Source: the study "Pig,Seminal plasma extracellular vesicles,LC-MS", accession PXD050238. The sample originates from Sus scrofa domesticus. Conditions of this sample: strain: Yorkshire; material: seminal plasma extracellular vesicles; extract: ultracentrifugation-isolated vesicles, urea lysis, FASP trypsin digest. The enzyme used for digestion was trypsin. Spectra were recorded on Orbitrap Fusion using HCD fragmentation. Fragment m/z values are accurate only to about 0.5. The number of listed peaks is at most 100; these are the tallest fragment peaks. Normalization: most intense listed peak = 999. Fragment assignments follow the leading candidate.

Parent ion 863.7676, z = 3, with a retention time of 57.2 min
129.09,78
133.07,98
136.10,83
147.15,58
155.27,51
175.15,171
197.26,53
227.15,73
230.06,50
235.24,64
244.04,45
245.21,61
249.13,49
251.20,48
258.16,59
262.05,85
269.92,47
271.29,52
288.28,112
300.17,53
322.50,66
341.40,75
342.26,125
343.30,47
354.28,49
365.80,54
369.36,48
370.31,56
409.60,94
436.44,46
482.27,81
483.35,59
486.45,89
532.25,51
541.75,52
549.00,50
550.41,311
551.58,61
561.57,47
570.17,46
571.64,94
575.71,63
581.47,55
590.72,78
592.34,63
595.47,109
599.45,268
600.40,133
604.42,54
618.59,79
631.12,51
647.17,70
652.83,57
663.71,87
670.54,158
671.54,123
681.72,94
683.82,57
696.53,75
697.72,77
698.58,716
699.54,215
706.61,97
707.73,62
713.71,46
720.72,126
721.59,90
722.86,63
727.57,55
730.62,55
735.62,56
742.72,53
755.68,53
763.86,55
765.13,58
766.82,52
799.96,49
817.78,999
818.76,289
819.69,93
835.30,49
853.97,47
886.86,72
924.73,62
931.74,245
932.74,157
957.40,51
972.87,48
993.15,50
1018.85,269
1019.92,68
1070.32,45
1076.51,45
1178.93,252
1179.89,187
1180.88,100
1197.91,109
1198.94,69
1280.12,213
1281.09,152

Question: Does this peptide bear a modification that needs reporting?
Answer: Reportable modification: yes; carbamidomethylation on C14.

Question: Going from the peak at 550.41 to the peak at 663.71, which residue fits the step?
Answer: The gap equals 113.30 and corresponds to leucine or isoleucine (L/I), which has a residue mass of 113.08.

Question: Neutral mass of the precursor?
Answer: Computed: 2588.281 Da. Method: (m/z − 1.00728) × 3.

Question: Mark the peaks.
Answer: [(175.15, "y1+"), (288.28, "y2+"), (409.60, "y7++"), (486.45, "b4+"), (550.41, "y4+"), (551.58, "y4+ M+1"), (599.45, "b5+ or b11++"), (663.71, "y5+"), (670.54, "a6+"), (698.58, "b6+"), (699.54, "b6+ M+1"), (706.61, "b13++"), (720.72, "y6+"), (817.78, "y7+"), (818.76, "y7+ M+1"), (924.73, "b8+"), (931.74, "y8+"), (932.74, "y8+ M+1"), (1018.85, "y9+"), (1019.92, "y9+ M+1"), (1178.93, "y10+"), (1179.89, "y10+ M+1"), (1197.91, "b11+"), (1198.94, "b11+ M+1"), (1280.12, "y11+"), (1281.09, "y11+ M+1")]

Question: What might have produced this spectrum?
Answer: YNAHLVPEDGTLTC[+57.0215]SNPGIYVLR (near certain)

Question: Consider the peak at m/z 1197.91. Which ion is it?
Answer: The m/z 1197.91 peak is b11+, meaning the first 11 residues (YNAHLVPEDGT), charge 1+.